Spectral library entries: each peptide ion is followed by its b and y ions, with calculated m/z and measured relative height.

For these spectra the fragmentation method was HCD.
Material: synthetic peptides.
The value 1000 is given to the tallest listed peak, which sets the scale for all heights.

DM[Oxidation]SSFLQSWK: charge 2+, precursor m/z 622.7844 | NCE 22
- [147.113, 100] y1
- [263.070, 560] b2
- [333.192, 80] y2
- [350.102, 130] b3
- [420.224, 280] y3
- [437.134, 50] b4
- [548.283, 200] y4
- [565.271, 80] y9²⁺
- [584.202, 50] b5
- [661.367, 190] y5
- [697.286, 90] b6
- [808.435, 290] y6
- [825.345, 80] b7
- [895.467, 310] y7
- [912.377, 30] b8
- [982.499, 1000] y8
- [1098.456, 30] b9

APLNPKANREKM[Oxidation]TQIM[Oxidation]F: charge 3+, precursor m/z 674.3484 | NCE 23
- [313.122, 1000] y2
- [813.411, 1000] y13²⁺
- [854.962, 1000] b15²⁺

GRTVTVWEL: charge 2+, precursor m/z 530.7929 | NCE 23
- [132.102, 250] y1
- [261.145, 160] y2
- [400.724, 190] b7²⁺
- [414.246, 40] b4
- [447.224, 180] y3
- [465.246, 280] b8²⁺
- [515.294, 80] b5
- [614.362, 770] b6
- [800.441, 1000] b7
- [929.484, 580] b8

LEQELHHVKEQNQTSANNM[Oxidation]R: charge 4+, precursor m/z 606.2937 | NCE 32
- [175.119, 50] y1
- [243.134, 610] b2
- [275.624, 30] y4²⁺
- [311.142, 40] y5²⁺
- [322.154, 30] y2
- [354.658, 50] y6²⁺
- [371.193, 90] b3
- [372.205, 80] b9³⁺
- [405.182, 30] y7²⁺
- [436.197, 120] y3
- [444.222, 30] b7²⁺
- [457.905, 20] b11³⁺
- [493.756, 20] b8²⁺
- [495.920, 30] b12³⁺
- [500.235, 80] b4
- [512.579, 10] y13³⁺
- [538.606, 50] b13³⁺
- [550.240, 420] y4
- [572.288, 20] b14³⁺
- [601.299, 10] b15³⁺
- [603.952, 40] y15³⁺
- [613.319, 100] b5
- [621.277, 470] y5
- [641.646, 30] y16³⁺
- [684.661, 40] y17³⁺
- [686.354, 170] b11²⁺
- [701.007, 110] b18³⁺
- [708.309, 1000] y6
- [718.831, 70] y12²⁺
- [727.347, 230] y18³⁺
- [743.376, 330] b12²⁺
- [750.019, 40] b19³⁺
- [750.378, 80] b6
- [768.365, 70] y13²⁺
- [770.361, 250] y19³⁺
- [807.405, 100] b13²⁺
- [809.357, 530] y7
- [836.895, 120] y14²⁺
- [857.929, 30] b14²⁺
- [887.437, 60] b7
- [901.445, 20] b15²⁺
- [905.424, 50] y15²⁺
- [937.416, 80] y8
- [961.966, 20] y16²⁺
- [986.505, 80] b8
- [1026.487, 20] y17²⁺
- [1051.458, 30] y9
- [1114.600, 20] b9

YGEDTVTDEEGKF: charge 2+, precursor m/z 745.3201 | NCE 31
- [166.086, 80] y1
- [221.092, 770] b2
- [294.181, 180] y2
- [350.135, 380] b3
- [351.203, 370] y3
- [465.162, 400] b4
- [480.245, 200] y4
- [566.209, 150] b5
- [609.288, 210] y5
- [662.781, 10] b12²⁺
- [665.278, 60] b6
- [724.315, 290] y6
- [766.325, 20] b7
- [825.362, 1000] y7
- [881.352, 30] b8
- [924.431, 440] y8
- [1010.395, 20] b9
- [1025.479, 310] y9
- [1139.438, 20] b10
- [1140.505, 410] y10
- [1196.459, 10] b11
- [1269.548, 130] y11
- [1326.570, 350] y12

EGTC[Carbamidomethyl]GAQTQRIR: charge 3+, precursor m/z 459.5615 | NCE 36
- [175.119, 150] y1
- [187.071, 20] b2
- [286.685, 20] y4²⁺
- [288.203, 40] y2
- [337.209, 60] y5²⁺
- [401.238, 110] y6²⁺
- [436.757, 170] y7²⁺
- [465.267, 1000] y8²⁺
- [545.283, 450] y9²⁺
- [595.807, 70] y10²⁺
- [624.317, 80] y11²⁺

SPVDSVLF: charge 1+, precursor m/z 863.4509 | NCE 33
- [185.092, 237] b2
- [279.170, 118] y2
- [284.160, 333] b3
- [399.187, 1000] b4
- [486.219, 699] b5
- [585.288, 462] b6
- [698.372, 118] b7

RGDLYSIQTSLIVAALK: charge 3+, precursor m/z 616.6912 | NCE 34
- [147.113, 160] y1
- [260.197, 120] y2
- [329.157, 100] b3
- [331.234, 120] y3
- [346.672, 80] b6²⁺
- [402.271, 180] y4
- [403.214, 40] b7²⁺
- [442.241, 220] b4
- [467.243, 40] b8²⁺
- [501.340, 330] y5
- [517.767, 30] b9²⁺
- [605.304, 370] b5
- [614.424, 440] y6
- [692.336, 1000] b6
- [727.508, 220] y7
- [759.420, 30] b14²⁺
- [805.420, 550] b7
- [814.540, 290] y8
- [915.587, 410] y9
- [933.479, 220] b8
- [1043.646, 160] y10
- [1121.559, 50] b10
- [1234.643, 30] b11

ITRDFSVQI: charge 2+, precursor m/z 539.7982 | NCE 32
- [132.102, 160] y1
- [215.139, 30] b2
- [260.160, 150] y2
- [360.687, 20] b6²⁺
- [371.240, 30] b3
- [410.222, 30] b7²⁺
- [474.251, 40] b8²⁺
- [486.267, 40] b4
- [633.336, 80] b5
- [720.367, 740] b6
- [819.436, 1000] b7
- [864.457, 30] y7
- [947.495, 330] b8
- [965.505, 60] y8

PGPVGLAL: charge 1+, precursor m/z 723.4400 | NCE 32
- [155.081, 350] b2
- [203.139, 50] y2
- [252.134, 290] b3
- [351.203, 1000] b4
- [408.224, 770] b5
- [521.308, 830] b6
- [569.366, 390] y6
- [592.345, 620] b7
- [626.387, 140] y7

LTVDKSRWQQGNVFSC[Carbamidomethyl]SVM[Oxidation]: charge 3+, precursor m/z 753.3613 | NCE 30
- [166.053, 1000] y1
- [215.139, 110] b2
- [265.122, 230] y2
- [352.154, 40] y3
- [429.234, 40] b4
- [512.184, 20] y4
- [599.216, 20] y5
- [621.833, 20] b10²⁺
- [650.344, 30] b11²⁺
- [707.365, 160] b12²⁺
- [756.900, 400] b13²⁺
- [800.462, 30] b7
- [830.434, 140] b14²⁺
- [873.950, 110] b15²⁺
- [953.965, 40] b16²⁺
- [997.481, 80] b17²⁺
- [1047.015, 30] b18²⁺
- [1114.600, 30] b9
- [1242.659, 20] b10
- [1413.723, 30] b12

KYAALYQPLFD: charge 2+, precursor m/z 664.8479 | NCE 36
- [134.045, 40] y1
- [281.113, 800] y2
- [292.166, 40] b2
- [355.697, 90] b6²⁺
- [363.203, 80] b3
- [394.197, 30] y3
- [419.727, 70] b7²⁺
- [434.240, 130] b4
- [468.253, 70] b8²⁺
- [491.250, 270] y4
- [547.324, 830] b5
- [619.309, 20] y5
- [710.387, 530] b6
- [838.446, 1000] b7
- [935.499, 50] b8
- [1048.583, 160] b9